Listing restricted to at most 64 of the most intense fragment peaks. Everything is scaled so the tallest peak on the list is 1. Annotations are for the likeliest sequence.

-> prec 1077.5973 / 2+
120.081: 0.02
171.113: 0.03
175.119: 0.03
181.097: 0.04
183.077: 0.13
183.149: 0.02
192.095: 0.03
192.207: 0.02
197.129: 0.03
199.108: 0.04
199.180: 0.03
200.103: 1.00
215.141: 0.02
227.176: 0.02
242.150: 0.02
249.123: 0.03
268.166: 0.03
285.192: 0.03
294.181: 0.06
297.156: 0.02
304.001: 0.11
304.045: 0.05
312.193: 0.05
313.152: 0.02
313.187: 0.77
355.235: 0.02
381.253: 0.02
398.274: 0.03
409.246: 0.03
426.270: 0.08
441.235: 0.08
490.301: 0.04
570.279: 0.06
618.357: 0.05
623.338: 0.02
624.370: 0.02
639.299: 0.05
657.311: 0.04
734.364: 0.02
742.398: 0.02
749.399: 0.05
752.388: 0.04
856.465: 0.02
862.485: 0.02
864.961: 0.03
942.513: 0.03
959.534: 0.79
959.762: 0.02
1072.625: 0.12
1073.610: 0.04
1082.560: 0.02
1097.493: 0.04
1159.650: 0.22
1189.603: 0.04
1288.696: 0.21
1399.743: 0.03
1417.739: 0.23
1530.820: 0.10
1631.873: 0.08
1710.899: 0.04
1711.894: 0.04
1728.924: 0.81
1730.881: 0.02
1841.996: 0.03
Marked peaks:
internal PT-28: 171.113
y1: 175.119
internal PT-18: 181.097
b2-17: 183.077
internal TL-18: 197.129
internal PT: 199.108
internal IL-28: 199.180
b2: 200.103
internal TL: 215.141
internal IL: 227.176
internal QI: 242.150
a3: 285.192
internal LPT-18: 294.181
internal LPT: 312.193
b3: 313.187
internal QIL: 355.235
a4: 398.274
b4-17: 409.246
b4: 426.270
internal PTLE: 441.235
y4: 490.301
internal PTLEE: 570.279
y5: 618.357
b6: 624.370
internal PTLEES: 657.311
y6: 749.399
y7: 862.485
y15^2: 864.961
y8-17: 942.513
y8: 959.534
y9: 1072.625
b10: 1082.560
y10: 1159.650
y11: 1288.696
y12-18: 1399.743
y12: 1417.739
y13: 1530.820
y14: 1631.873
y15-18: 1710.899
y15-17: 1711.894
y15: 1728.924
y16: 1841.996
Assignment: AQILPTLEESLPLMQTLTR (prob. 0.99)
Modified residues: none
Formula: C95H164N24O30S
Monoisotopic mass: 2153.1766 Da
Precursor error: +1.6 ppm
Explained intensity: 88%
Bond coverage: 15 of 18
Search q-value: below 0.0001
From protein: N-acylneuraminate cytidylyltransferase (HCBAA847_0758, A0AAI8MMJ2)
Position in protein: 299-317
Residues the ladder does not order: A1-Q2, T16-T18

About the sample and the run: The sample comes from Helicobacter cinaedi CCUG 18818 = ATCC BAA-847. Recorded for this sample: strain: ATCC BAA-847. Protease used: trypsin. Recorded on Q Exactive HF.